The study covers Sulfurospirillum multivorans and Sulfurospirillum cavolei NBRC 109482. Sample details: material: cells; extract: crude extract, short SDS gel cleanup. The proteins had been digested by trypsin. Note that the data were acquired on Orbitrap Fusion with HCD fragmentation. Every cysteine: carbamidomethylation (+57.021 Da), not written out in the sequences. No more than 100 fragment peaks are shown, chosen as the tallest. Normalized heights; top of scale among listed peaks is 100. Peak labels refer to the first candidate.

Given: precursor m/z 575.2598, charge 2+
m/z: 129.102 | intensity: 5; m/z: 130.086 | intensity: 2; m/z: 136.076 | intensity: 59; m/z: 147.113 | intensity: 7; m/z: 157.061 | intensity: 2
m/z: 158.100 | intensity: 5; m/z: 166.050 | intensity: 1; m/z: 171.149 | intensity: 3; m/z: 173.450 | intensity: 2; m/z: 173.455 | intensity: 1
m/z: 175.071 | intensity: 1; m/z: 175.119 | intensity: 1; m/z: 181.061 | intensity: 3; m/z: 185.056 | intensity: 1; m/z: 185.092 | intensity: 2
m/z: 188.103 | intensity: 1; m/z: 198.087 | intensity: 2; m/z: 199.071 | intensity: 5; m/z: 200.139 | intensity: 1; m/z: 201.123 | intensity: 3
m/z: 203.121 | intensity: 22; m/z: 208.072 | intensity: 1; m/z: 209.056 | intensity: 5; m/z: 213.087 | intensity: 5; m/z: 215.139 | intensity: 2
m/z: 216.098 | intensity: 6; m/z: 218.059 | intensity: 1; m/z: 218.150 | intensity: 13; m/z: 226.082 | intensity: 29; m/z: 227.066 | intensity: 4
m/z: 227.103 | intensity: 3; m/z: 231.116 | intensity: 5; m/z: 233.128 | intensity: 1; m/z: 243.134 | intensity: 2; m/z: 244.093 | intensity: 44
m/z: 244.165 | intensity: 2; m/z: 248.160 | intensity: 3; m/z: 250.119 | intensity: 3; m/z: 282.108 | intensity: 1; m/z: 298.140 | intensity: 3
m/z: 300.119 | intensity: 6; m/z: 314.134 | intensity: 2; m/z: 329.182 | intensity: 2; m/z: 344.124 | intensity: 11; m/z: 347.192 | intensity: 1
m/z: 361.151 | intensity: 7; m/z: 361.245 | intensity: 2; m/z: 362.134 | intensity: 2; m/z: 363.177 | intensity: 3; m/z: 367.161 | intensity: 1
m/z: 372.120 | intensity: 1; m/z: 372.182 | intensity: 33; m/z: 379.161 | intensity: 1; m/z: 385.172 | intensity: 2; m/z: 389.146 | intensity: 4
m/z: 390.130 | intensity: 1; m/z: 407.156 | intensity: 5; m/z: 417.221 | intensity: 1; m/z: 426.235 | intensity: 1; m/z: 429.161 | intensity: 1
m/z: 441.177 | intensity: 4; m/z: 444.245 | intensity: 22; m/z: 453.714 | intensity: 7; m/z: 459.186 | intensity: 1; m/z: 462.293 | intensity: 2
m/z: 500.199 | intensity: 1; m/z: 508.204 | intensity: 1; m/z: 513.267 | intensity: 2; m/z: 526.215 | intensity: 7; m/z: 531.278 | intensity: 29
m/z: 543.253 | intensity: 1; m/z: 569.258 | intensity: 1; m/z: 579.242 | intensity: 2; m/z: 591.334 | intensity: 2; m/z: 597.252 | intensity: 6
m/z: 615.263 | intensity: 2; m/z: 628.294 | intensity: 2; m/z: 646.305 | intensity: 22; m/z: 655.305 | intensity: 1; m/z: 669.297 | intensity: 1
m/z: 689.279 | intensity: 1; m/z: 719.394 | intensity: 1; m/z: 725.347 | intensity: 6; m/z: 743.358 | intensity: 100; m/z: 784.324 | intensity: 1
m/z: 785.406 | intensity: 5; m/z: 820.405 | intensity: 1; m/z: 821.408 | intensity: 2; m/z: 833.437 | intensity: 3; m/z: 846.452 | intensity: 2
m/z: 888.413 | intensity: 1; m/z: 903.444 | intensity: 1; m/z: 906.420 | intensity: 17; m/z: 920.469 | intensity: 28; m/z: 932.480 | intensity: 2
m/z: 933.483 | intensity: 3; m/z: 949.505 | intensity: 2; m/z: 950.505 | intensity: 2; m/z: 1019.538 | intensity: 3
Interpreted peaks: 147.113 y1 +K | 218.150 y2 +A | 347.192 y3 +E | 444.245 y4 +P | 531.278 y5 +S | 646.305 y6 +D | 743.358 y7 +P | 372.182 y7++ | 906.420 y8 +Y | 453.714 y8++ | 244.093 b2 +EN | 407.156 b3 +Y | 129.102 y1-H2O | 130.086 y1-NH3 | 200.139 y2-H2O | 201.123 y2-NH3 | 329.182 y3-H2O | 426.235 y4-H2O | 513.267 y5-H2O | 628.294 y6-H2O | 725.347 y7-H2O | 363.177 y7-H2O++ | 888.413 y8-H2O | 226.082 b2-H2O | 227.066 b2-NH3 | 389.146 b3-H2O | 390.130 b3-NH3 | 216.098 a2 | 379.161 a3 | 185.092 SP internal | 213.087 PD internal | 227.103 PE internal | 282.108 PDS-H2O internal | 298.140 PEA internal | 300.119 PDS internal | 314.134 SPE internal | 385.172 SPEA internal | 429.161 DSPE internal | 526.215 PDSPE internal | 597.252 PDSPEA internal | 136.076 immonium Y
Call: ENYPDSPEAK
P(correct): 0.99
Formula: C49H72N12O20
Precursor mass error: +5.6 ppm
Explained intensity: 73%
Bond coverage: 8 of 9
From protein: TPR repeat containing periplasmic protein (SMUL_0694, A0AA86DXE3)
Taxon: Sulfurospirillum multivorans
Neutral mass: 1148.505 Da